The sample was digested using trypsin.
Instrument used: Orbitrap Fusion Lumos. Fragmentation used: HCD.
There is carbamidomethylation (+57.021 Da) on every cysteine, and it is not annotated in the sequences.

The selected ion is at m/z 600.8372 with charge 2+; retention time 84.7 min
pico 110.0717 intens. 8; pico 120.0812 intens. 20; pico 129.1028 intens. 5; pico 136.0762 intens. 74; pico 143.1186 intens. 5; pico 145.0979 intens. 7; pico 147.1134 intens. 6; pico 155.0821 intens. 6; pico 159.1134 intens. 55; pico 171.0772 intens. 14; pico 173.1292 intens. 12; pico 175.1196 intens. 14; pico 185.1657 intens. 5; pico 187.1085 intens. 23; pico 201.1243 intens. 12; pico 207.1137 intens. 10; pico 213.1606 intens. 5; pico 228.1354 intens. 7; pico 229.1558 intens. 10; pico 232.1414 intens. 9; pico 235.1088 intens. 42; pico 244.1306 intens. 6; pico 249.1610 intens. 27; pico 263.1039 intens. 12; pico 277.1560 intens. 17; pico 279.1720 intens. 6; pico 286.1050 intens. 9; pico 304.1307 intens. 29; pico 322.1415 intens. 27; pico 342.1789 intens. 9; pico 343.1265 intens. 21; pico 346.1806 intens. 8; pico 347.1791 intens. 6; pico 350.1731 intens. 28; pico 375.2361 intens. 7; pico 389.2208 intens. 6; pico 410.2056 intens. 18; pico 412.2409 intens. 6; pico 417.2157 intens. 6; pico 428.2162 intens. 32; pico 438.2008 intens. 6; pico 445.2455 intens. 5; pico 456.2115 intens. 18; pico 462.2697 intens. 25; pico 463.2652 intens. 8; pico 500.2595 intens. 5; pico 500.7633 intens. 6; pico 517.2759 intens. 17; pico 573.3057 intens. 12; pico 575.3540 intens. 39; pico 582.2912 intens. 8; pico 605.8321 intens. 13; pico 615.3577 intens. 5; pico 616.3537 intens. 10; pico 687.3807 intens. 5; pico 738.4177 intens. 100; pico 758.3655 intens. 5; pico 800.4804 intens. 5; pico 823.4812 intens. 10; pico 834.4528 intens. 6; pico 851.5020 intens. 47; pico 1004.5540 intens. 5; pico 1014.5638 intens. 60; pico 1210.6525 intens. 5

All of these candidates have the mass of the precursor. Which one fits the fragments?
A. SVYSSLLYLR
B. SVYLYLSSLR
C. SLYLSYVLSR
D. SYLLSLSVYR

Choose B, SVYLYLSSLR. Matched b and y ions stand at 5 for A, 9 for B, 3 for C and 1 for D.

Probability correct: 0.99
Assigned peaks:
  175.1196 y1 +R
  375.2361 y3 +SL
  462.2697 y4 +S
  575.3540 y5 +L
  738.4177 y6 +Y
  851.5020 y7 +L
  1014.5638 y8 +Y
  187.1085 b2 +SV
  350.1731 b3 +Y
  279.1720 y5-H2O²⁺
  445.2455 b4-H2O
  159.1134 a2
  173.1292 internal LS-CO
  201.1243 internal LS
  249.1610 internal YL-CO
  277.1560 internal YL
  136.0762 immonium Y